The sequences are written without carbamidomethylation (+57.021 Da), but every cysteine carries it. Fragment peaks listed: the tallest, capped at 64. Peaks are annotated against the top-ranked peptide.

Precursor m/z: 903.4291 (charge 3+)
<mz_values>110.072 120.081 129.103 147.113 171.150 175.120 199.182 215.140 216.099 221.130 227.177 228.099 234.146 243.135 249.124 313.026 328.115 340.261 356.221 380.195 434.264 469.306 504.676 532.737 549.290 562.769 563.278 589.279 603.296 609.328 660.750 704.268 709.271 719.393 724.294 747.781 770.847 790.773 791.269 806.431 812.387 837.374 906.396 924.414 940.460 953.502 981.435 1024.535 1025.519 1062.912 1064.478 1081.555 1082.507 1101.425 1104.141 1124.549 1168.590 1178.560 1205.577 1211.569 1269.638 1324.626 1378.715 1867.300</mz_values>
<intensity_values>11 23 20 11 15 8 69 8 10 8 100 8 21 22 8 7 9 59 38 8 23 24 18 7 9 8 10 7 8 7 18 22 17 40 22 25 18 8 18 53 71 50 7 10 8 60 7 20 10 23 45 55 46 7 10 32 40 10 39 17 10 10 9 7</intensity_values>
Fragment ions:
147.113	y1 +K
234.146	y2 +S
434.264	y4 +SL
549.290	y5 +D
719.393	y7 +GL
806.431	y8 +S
953.502	y9 +F
1024.535	y10 +A
1081.555	y11 +G
1168.590	y12 +S
1269.638	y13 +T
724.294	b6
837.374	b7 +I
924.414	b8 +S
981.435	b9 +G
1324.626	b12 +TIE
770.847	b14++ +DT
129.103	y1-H2O
906.396	b8-H2O
1064.478	b10-H2O
532.737	b10-H2O++
589.279	b11-H2O++
216.099	int. SGA
110.072	H immonium
120.081	F immonium
Hits: {"DLDHNEISGTIEDTSGAFSGLDSLSK": "confident, 99%"}
Elemental formula: C113H178N30O47 | Theoretical neutral mass: 2707.2461 Da | Explained intensity: 41% | Cleavages seen: 16 of 25 | Order not fixed by the main ion series: D1-E6, T10-E12, G20-L21, S23-L24

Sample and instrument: Material from Homo sapiens was analysed. Fragmentation = HCD.